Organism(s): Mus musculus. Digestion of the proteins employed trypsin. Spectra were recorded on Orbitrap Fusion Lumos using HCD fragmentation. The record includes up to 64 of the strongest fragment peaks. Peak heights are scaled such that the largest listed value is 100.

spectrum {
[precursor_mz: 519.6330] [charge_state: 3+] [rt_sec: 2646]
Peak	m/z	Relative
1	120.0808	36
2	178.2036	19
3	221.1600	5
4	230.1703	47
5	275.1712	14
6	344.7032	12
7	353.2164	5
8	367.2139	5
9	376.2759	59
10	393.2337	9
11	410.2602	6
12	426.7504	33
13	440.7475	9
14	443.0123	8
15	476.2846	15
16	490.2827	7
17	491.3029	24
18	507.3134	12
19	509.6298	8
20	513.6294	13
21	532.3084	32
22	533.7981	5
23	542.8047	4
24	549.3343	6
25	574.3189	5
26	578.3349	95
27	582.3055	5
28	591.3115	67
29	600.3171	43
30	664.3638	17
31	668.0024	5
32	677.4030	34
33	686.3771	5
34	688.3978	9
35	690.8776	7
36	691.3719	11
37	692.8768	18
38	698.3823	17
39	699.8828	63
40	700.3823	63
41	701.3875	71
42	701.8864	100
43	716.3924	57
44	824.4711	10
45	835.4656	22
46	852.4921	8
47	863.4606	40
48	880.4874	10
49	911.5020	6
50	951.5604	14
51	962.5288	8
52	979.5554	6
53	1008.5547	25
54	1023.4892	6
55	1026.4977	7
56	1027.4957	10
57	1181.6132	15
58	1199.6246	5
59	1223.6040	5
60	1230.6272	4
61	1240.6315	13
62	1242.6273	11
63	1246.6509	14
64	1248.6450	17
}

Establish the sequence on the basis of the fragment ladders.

Since the precursor at m/z 519.6330 has charge 3+, its neutral mass is 1555.877 Da.

y series from the C-terminal end, starting value H2O + H+ (19.018):
y1 376.2759: +357.2581 = K(+229.16)
y2 491.3029: +115.0270 = D
y3 578.3349: +87.0320 = S
y4 677.4030: +99.0681 = V
y5 824.4711: +147.0681 = F
y6 911.5020: +87.0309 = S
y7 1008.5547: +97.0527 = P
Last y -> MH+ (whole peptide): 548.33 = a gap (could be R + Y, after taking off the terminal +229.16, in either order)

Series: b; read from: N-terminus; start: a proton (1.007):
b1 393.2337: +392.2264 = Y with the terminal +229.16
b2 549.3343: +156.1006 = R
b ion 880.4874: +331.1531 = an unassigned stretch
b ion 979.5554: +99.0680 = V
b ion 1181.6132: +202.0578 = a gap (could be A + M, or D + S, in either order)
Last b ion to whole peptide (MH+, less water): 357.26 = K(+229.16)

Peptide match [TMT6plex]-YRPSFVSDK[TMT6plex]; calc. mass 1555.876 Da.

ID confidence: 99%
Annotated peaks: imm F at 120.0808, intact tag at 230.1703, b2(2+) at 275.1712, b4(2+) at 367.2139, y1 at 376.2759, b1 at 393.2337, b5(2+) at 440.7475, b6(2+) at 490.2827, y2 at 491.3029, precursor-H2O(3+) at 513.6294, b2-NH3 at 532.3084, b7(2+) at 533.7981, b2 at 549.3343, y8-NH3(2+) at 574.3189, y3 at 578.3349, b8-H2O(2+) at 582.3055, b8(2+) at 591.3115, y4 at 677.4030, b4-NH3 at 716.3924, y5 at 824.4711, a5 at 852.4921, b5-NH3 at 863.4606, b5 at 880.4874, y6 at 911.5020, a6 at 951.5604, b6-NH3 at 962.5288, b6 at 979.5554, y7 at 1008.5547, b8 at 1181.6132